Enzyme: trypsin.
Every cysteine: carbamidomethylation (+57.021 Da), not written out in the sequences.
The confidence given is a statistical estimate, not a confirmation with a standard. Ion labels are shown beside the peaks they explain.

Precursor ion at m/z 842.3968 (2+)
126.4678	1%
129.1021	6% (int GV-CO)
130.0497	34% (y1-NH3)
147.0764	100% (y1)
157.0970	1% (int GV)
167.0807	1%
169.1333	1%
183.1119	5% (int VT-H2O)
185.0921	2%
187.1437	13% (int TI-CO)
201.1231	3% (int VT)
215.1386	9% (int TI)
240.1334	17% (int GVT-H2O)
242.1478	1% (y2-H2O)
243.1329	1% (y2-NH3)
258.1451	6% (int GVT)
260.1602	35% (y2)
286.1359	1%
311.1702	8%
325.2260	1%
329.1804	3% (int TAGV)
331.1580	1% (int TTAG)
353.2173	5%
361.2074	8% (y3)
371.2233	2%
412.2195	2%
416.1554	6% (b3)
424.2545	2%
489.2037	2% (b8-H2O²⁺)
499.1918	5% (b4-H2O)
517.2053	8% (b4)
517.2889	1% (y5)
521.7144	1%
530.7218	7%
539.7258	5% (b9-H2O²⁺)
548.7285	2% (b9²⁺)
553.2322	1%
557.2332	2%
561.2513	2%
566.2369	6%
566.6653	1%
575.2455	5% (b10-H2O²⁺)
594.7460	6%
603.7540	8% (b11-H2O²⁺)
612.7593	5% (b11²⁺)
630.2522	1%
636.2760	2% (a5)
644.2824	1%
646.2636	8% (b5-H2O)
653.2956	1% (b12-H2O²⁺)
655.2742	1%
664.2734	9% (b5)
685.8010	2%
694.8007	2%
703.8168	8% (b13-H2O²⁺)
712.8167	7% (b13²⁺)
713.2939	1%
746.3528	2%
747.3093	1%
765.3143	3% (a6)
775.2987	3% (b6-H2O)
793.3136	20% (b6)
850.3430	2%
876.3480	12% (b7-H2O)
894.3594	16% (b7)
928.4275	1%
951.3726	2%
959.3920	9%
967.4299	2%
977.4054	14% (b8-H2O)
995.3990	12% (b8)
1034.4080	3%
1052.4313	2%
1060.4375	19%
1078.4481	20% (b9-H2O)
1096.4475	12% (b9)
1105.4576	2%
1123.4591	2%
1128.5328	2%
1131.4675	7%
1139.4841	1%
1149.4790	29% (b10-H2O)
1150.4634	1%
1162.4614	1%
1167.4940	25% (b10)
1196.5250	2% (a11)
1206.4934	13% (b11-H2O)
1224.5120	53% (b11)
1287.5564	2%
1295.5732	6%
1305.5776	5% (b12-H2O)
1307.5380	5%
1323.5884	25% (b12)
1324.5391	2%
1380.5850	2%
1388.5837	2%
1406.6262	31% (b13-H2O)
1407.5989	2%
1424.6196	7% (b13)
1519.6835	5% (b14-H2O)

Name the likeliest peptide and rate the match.
YDHTFETTTAGVTIQ
Assignment confidence: high

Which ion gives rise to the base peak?
m/z 147.0764 is due to y1, that is, the last residue (Q), charge 1+.

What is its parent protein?
5-oxoprolinase (SMACR_03136, A0A8S8ZXX1), residues 360 to 374.

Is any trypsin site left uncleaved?
Missed cleavages: none.